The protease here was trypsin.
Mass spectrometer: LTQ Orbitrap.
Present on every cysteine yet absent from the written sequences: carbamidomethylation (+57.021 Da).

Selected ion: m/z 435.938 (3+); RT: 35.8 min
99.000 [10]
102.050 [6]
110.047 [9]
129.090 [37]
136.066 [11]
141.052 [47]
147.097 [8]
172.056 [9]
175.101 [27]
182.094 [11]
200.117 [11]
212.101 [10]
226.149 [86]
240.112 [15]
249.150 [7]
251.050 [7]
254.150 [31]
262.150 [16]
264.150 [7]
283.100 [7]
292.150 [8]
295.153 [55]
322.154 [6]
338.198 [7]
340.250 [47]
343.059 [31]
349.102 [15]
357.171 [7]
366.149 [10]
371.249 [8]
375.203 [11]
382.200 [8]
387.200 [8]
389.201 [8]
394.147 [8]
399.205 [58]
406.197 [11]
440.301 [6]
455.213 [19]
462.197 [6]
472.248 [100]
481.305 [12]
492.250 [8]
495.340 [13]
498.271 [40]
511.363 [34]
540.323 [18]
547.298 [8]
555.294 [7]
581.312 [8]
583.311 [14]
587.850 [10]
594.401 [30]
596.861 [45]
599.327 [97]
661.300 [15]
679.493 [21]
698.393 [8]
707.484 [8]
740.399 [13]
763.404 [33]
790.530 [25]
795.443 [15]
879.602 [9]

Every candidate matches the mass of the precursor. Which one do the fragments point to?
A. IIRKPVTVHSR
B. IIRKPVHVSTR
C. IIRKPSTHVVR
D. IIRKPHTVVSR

Option A.

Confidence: 99%
What each peak is: 262.15 = y2, 399.21 = y3, 498.27 = y4, 599.33 = y5, 698.39 = y6, 795.44 = y7, 540.32 = y9++, 596.86 = y10++, 511.36 = b4, 707.48 = b6, 581.31 = y5-H2O, 587.85 = y10-H2O++, 790.53 = b7-H2O, 679.49 = a6